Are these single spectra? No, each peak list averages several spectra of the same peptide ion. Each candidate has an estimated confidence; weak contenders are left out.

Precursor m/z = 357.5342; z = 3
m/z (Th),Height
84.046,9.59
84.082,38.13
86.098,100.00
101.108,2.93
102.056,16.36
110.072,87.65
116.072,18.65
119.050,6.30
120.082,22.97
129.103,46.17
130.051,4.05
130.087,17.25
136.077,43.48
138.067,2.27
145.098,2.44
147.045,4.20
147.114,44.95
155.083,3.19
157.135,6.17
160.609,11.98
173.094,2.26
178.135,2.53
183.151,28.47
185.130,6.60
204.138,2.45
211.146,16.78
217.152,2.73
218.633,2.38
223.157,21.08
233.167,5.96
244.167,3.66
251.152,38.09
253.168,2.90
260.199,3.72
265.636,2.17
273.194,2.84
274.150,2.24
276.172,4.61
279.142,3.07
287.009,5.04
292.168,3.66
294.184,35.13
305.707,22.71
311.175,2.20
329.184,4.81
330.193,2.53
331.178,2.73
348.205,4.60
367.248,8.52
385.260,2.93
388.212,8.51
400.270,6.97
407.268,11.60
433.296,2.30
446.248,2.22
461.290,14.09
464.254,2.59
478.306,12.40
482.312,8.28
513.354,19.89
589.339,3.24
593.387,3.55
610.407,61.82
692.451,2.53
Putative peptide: YKATEALFK
How sure: 0.99
Formula: C51H79N11O14
Intensity explained: 46%
Bond coverage: 6 of 8
Residues the ladder does not order: Y1-K2, A3-T4
Peaks accounted for: 86.098: imm L/I; 129.103: y1-H2O; 147.114: y1; 136.077: imm Y; 84.082: imm K-NH3; 294.184: y2; 120.082: imm F; 130.087: y1-NH3; 102.056: imm E; 478.306: y4; 407.268: y3; 84.046: imm E-H2O; 276.172: y2-H2O; 292.168: b2; 589.339: y5-H2O; 101.108: imm K; 464.254: b4; 204.138: y3++

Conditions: Sampled organism(s): Escherichia coli. Fragmentation by HCD.